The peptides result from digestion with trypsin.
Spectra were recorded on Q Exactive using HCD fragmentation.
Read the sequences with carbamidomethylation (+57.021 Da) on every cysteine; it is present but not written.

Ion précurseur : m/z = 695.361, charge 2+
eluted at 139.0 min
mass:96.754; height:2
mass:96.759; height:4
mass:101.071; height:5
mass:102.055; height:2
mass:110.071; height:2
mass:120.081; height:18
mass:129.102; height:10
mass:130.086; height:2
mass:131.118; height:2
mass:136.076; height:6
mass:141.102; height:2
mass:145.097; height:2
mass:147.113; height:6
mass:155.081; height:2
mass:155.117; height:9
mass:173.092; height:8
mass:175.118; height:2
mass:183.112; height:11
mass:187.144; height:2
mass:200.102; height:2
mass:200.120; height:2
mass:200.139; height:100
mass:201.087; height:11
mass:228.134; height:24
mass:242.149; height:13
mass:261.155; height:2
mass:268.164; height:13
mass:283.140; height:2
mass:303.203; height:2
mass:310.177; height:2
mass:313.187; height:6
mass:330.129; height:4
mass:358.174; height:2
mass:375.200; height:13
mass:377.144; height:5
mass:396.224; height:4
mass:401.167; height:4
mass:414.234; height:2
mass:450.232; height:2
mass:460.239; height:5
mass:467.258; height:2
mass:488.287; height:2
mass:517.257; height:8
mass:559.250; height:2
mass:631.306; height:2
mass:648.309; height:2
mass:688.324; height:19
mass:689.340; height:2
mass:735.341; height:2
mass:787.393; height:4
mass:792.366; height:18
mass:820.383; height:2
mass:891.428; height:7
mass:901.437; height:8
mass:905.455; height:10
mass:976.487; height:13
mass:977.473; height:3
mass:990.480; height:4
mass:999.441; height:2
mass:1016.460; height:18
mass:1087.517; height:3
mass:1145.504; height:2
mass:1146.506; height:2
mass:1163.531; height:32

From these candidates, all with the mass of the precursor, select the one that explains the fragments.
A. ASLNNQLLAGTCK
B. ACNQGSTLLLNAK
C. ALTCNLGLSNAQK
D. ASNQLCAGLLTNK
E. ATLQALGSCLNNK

Choice E (ATLQALGSCLNNK).

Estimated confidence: very strong
Marked peaks:
| m/z | ion |
|---|---|
| 147.11 | y1 |
| 261.16 | y2 |
| 375.20 | y3 |
| 488.29 | y4 |
| 648.31 | y5 |
| 735.34 | y6 |
| 792.37 | y7 |
| 905.46 | y8 |
| 976.49 | y9 |
| 173.09 | b2 |
| 414.23 | b4 |
| 129.10 | y1-H2O |
| 130.09 | y1-NH3 |
| 358.17 | y3-NH3 |
| 1087.52 | y10-NH3 |
| 155.08 | b2-H2O |
| 268.16 | b3-H2O |
| 396.22 | b4-H2O |
| 467.26 | b5-H2O |
| 145.10 | a2 |
| 242.15 | int(ALG) |
| 313.19 | int(LQA) |
| 101.07 | imm. Q |
Apparently also in the isolation window: NIFDNVGNGPSEK (2+, m/z 695.83): b2 228.13, y4 460.24, y5 517.26, y6 631.31, y7 688.32, y8 787.39, y9 901.44, y10 1016.46, y11 1163.53